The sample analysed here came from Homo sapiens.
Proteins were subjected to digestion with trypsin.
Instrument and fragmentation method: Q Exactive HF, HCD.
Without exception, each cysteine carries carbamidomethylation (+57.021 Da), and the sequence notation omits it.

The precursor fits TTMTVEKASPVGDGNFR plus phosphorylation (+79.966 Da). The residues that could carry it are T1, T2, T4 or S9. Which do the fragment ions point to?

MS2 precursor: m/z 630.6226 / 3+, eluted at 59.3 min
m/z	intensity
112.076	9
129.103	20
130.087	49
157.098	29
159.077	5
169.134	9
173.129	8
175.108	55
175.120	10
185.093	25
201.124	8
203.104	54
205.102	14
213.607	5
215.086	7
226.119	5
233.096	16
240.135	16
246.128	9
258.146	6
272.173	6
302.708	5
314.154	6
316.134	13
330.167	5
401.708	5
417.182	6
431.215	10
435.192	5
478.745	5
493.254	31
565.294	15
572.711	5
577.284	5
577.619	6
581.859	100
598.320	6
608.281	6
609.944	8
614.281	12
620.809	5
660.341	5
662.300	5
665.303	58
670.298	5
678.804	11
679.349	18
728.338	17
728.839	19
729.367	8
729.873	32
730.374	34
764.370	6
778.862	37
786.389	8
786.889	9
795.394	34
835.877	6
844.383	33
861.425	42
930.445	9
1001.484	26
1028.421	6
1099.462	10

The observation of y11++ at 614.281, y12++ at 678.804 and y13++ at 728.338 is consistent with S9 and inconsistent with T4. The fragment evidence, b2+ at 203.104, y13++ at 728.338 and y14++ at 778.862, agrees with S9 but not with T2. Supporting ion data: b2+ at 203.104, y13++ at 728.338 and y14++ at 778.862. Fit: S9, not T1. The modified site is S9, giving TTMTVEKAS[+79.9663]PVGDGNFR.

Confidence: secure
Peak assignments: {"129.103": "int(VG-CO)", "157.098": "int(VG)", "173.129": "int(TV-CO)", "175.108": "a2+", "175.120": "y1+", "185.093": "b2-H2O+", "201.124": "int(TV)", "203.104": "b2+", "205.102": "int(TM-CO)", "215.086": "int(TM-H2O)", "233.096": "int(TM)", "240.135": "int(EK-H2O)", "258.146": "int(EK)", "316.134": "b3-H2O+", "330.167": "int(TVE)", "417.182": "b4-H2O+", "431.215": "y8++", "435.192": "b4+", "493.254": "y4+", "565.294": "y11-H3PO4++", "608.281": "y5+", "614.281": "y11++", "665.303": "y6+", "678.804": "y12++", "679.349": "y13-H3PO4++", "728.338": "y13++", "728.839": "y13++ isotope", "729.873": "y14-H3PO4++", "730.374": "y14-H3PO4++ isotope", "764.370": "y7+", "778.862": "y14++", "795.394": "y15-H3PO4++", "835.877": "y15-NH3++", "844.383": "y15++", "861.425": "y8+", "930.445": "y9-H3PO4+", "1001.484": "y10-H3PO4+", "1028.421": "y9+", "1099.462": "y10+"}